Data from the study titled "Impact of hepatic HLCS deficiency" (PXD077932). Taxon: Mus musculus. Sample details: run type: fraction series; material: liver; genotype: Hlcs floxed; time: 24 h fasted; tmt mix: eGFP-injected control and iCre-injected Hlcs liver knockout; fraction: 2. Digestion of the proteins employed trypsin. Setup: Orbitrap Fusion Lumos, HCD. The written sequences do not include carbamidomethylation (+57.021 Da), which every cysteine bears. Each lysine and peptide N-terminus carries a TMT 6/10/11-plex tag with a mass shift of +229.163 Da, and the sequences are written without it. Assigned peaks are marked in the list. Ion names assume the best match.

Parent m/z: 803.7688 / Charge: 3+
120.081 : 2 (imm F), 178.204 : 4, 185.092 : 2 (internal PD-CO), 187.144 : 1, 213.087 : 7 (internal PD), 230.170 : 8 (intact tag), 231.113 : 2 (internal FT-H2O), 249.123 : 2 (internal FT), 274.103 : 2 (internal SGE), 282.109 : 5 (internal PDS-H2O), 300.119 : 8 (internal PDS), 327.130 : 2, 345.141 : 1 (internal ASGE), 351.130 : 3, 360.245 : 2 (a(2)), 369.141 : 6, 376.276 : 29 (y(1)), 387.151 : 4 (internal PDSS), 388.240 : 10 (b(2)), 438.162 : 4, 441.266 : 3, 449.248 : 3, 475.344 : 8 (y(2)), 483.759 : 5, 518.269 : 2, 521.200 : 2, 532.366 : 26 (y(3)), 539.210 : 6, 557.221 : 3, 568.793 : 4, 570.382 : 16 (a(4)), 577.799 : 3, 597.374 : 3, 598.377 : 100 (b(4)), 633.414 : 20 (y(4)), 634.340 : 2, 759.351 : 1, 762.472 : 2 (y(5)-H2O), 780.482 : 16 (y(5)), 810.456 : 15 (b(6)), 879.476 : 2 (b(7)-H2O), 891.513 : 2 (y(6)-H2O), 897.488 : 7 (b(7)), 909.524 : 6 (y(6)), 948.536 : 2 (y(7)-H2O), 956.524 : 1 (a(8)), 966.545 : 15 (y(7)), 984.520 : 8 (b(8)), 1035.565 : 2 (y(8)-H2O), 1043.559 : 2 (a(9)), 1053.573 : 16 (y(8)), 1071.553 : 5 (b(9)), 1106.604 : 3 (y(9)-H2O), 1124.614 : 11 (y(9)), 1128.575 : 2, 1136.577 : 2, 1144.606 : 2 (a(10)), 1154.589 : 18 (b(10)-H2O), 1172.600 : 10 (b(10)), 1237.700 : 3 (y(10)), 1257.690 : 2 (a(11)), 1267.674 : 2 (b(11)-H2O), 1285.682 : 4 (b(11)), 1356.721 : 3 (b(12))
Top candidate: GTPIPDSSSTLASGEFTGVK
P(correct): 99%
PTMs: only the fixed ones
Molecular formula: C100[13C]8H175N23[15N]2O36
Calculated mass: 2408.2841 Da
Intensity explained: 87%
From protein: Epidermal growth factor receptor substrate 15-like 1 (Eps15l1, Q60902)
Species: Mus musculus
Precursor neutral mass: 2408.285 Da